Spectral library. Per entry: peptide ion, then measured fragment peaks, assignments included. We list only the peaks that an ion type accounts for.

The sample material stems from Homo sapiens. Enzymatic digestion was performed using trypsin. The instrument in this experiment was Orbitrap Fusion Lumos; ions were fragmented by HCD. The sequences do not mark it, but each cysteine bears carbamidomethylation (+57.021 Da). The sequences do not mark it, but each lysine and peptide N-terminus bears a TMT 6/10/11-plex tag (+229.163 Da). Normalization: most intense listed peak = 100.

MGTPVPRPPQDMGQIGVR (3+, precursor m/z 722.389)
m/z=158.092 | height=10.6 | label=y1-17
m/z=175.119 | height=46.0 | label=y1
m/z=230.170 | height=62.6 | label=cleaved tag
m/z=254.160 | height=7.5 | label=internal PR
m/z=314.184 | height=10.9 | label=y3-17
m/z=333.216 | height=13.1 | label=a1
m/z=361.211 | height=17.5 | label=b1
m/z=418.234 | height=8.4 | label=b2
m/z=484.782 | height=47.0 | label=b7(2+)
m/z=491.286 | height=10.9 | label=a3
m/z=519.280 | height=55.7 | label=b3
m/z=550.783 | height=11.5 | label=y10(2+)
m/z=599.306 | height=45.5 | label=y11(2+)
m/z=687.407 | height=19.5 | label=a5
m/z=703.376 | height=100.0 | label=b11(2+)
m/z=715.400 | height=46.1 | label=b5
m/z=716.391 | height=24.2 | label=prec-18(3+)
m/z=717.370 | height=9.1 | label=y13-17(2+)
m/z=725.879 | height=15.1 | label=y13(2+)
m/z=760.413 | height=83.3 | label=y7
m/z=768.896 | height=10.1 | label=b12(2+)
m/z=797.407 | height=14.5 | label=b13(2+)
m/z=823.943 | height=42.4 | label=y15(2+)
m/z=861.435 | height=44.7 | label=b14(2+)
m/z=874.463 | height=7.5 | label=y16(2+)
m/z=875.449 | height=12.6 | label=y8
m/z=902.974 | height=32.1 | label=y17(2+)
m/z=917.982 | height=11.7 | label=b15(2+)
m/z=946.486 | height=32.1 | label=b16(2+)
m/z=951.523 | height=17.8 | label=b7-17
m/z=996.016 | height=21.3 | label=b17(2+)
m/z=1003.501 | height=9.7 | label=y9
m/z=1100.550 | height=21.6 | label=y10
m/z=1197.600 | height=76.1 | label=y11
m/z=1433.723 | height=15.8 | label=y13-17
Posterior probability: 0.99

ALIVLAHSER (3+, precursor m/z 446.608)
m/z=110.071 | height=36.7 | label=immonium H
m/z=158.092 | height=4.9 | label=y1-17
m/z=175.119 | height=27.4 | label=y1
m/z=181.108 | height=2.4 | label=internal AH-28
m/z=209.103 | height=9.1 | label=internal AH
m/z=225.098 | height=5.6 | label=internal HS
m/z=230.170 | height=33.7 | label=cleaved tag
m/z=255.624 | height=9.8 | label=y4-18(2+)
m/z=264.630 | height=17.9 | label=y4(2+)
m/z=273.212 | height=4.2 | label=a1
m/z=291.142 | height=2.5 | label=y5-18(2+)
m/z=296.134 | height=3.1 | label=internal AHS
m/z=300.149 | height=7.3 | label=y5(2+)
m/z=301.207 | height=23.8 | label=b1
m/z=304.164 | height=4.2 | label=y2
m/z=356.693 | height=2.5 | label=y6(2+)
m/z=374.168 | height=4.2 | label=y3-17
m/z=386.297 | height=7.8 | label=a2
m/z=391.195 | height=31.2 | label=y3
m/z=414.292 | height=84.0 | label=b2
m/z=499.380 | height=10.5 | label=a3
m/z=510.242 | height=3.5 | label=y4-18
m/z=511.227 | height=6.3 | label=y4-17
m/z=527.376 | height=100.0 | label=b3
m/z=528.253 | height=31.9 | label=y4
m/z=582.267 | height=3.8 | label=y5-17
m/z=598.450 | height=3.4 | label=a4
m/z=599.290 | height=45.9 | label=y5
m/z=626.444 | height=60.1 | label=b4
m/z=712.374 | height=29.6 | label=y6
m/z=739.528 | height=14.9 | label=b5
m/z=810.562 | height=5.0 | label=b6
m/z=811.444 | height=9.4 | label=y7
Posterior probability: 0.99

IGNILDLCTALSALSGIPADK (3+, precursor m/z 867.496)
m/z=133.043 | height=2.4 | label=immonium C(cam)
m/z=201.123 | height=2.8 | label=internal LS
m/z=229.117 | height=4.1 | label=internal LD
m/z=230.169 | height=16.4 | label=cleaved tag
m/z=254.149 | height=3.2 | label=internal ALS-18
m/z=272.161 | height=2.4 | label=internal ALS
m/z=330.199 | height=4.4 | label=y4(2+)
m/z=343.252 | height=2.3 | label=b1
m/z=355.198 | height=2.4 | label=internal SGIP
m/z=376.275 | height=29.5 | label=y1
m/z=491.302 | height=7.0 | label=y2
m/z=514.318 | height=5.5 | label=b3
m/z=627.402 | height=12.9 | label=b4
m/z=659.392 | height=100.0 | label=y4
m/z=740.486 | height=11.6 | label=b5
m/z=772.475 | height=6.3 | label=y5
m/z=829.495 | height=16.5 | label=y6
m/z=855.514 | height=47.2 | label=b6
m/z=916.527 | height=13.1 | label=y7
m/z=940.603 | height=6.3 | label=a7
m/z=968.596 | height=21.9 | label=b7
m/z=1029.612 | height=4.8 | label=y8
m/z=1100.648 | height=3.6 | label=y9
m/z=1128.625 | height=10.0 | label=b8
m/z=1229.677 | height=3.8 | label=b9
m/z=1282.707 | height=2.5 | label=b10-18
m/z=1300.715 | height=8.4 | label=b10
Posterior probability: 0.99